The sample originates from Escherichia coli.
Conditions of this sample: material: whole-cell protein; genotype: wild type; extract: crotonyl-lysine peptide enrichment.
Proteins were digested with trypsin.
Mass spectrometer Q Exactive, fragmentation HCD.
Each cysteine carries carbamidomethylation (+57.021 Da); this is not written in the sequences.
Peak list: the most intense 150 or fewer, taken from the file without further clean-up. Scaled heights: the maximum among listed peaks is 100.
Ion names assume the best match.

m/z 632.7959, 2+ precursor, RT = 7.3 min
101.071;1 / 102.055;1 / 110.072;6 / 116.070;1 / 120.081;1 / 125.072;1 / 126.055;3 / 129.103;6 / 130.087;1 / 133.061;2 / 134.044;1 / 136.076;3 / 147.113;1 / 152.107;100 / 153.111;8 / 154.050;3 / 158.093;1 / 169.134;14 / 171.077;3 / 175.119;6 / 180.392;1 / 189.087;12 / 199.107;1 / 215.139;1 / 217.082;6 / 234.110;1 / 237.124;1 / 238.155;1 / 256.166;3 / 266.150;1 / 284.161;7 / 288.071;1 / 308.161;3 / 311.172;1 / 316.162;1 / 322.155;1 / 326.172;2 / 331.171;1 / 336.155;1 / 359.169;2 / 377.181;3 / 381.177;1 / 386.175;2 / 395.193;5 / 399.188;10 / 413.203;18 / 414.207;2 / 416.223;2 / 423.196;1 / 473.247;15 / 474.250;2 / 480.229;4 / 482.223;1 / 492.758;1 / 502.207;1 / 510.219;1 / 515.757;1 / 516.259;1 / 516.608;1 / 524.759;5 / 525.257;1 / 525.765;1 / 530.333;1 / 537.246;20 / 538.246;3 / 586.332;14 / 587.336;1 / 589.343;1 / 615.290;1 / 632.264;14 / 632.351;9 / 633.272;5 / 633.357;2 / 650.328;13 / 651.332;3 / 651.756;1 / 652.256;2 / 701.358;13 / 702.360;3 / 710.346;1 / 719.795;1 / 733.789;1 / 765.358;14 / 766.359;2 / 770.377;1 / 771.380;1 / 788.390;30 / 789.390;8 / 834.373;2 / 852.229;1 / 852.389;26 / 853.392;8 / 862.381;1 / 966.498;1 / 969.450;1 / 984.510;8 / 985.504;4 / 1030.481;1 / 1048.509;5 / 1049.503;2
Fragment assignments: y1 +R (175.12), y2 +M(+15.99) (322.16), y4 +GT (480.23), y5 +G (537.25), y6 +L (650.33), y7 +D (765.36), y8 +S (852.39), y9 +K(+68.03) (1048.51), y9 2+ (524.76), b2 +SE (217.08), b3 +K(+68.03) (413.20), y1-NH3 (158.09), y4-CH4SO (416.22), y5-CH4SO (473.25), y6-CH4SO (586.33), y7-CH4SO (701.36), y8-CH4SO (788.39), y8-H2O (834.37), y9-CH4SO (984.51), y9-CH4SO 2+ (492.76), y9-H2O 2+ (515.76), b3-H2O (395.19), b4-H2O (482.22), a2 (189.09), int. K(+68.03)SD-H2O (381.18), int. K(+68.03)SD (399.19), imm. E (102.06), b3 iso1 (414.21), y5-CH4SO iso1 (474.25), y9-H2O 2+ iso1 (516.26), y9 2+ iso1 (525.26), y5 iso1 (538.25), y6-CH4SO iso1 (587.34), y6 iso1 (651.33), y7-CH4SO iso1 (702.36), y7 iso1 (766.36), y8-CH4SO iso1 (789.39), y8 iso1 (853.39), y9 iso1 (1049.50)
Proposed sequence: SEK(+68.03)SDLGGTM(+15.99)R
Est. probability: 99%
Modified residues: crotonylation on K3 and oxidation on M10
Chemical formula: C50H85N15O21S
Precursor error: +0.6 ppm
Explained intensity: 53%
Cleavages seen: 8 of 10
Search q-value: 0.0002
Protein: CTP synthase (pyrG, P0A7E7)
Precursor neutral mass: 1263.577 Da
Order not shown by the fragments: S1-E2, G8-T9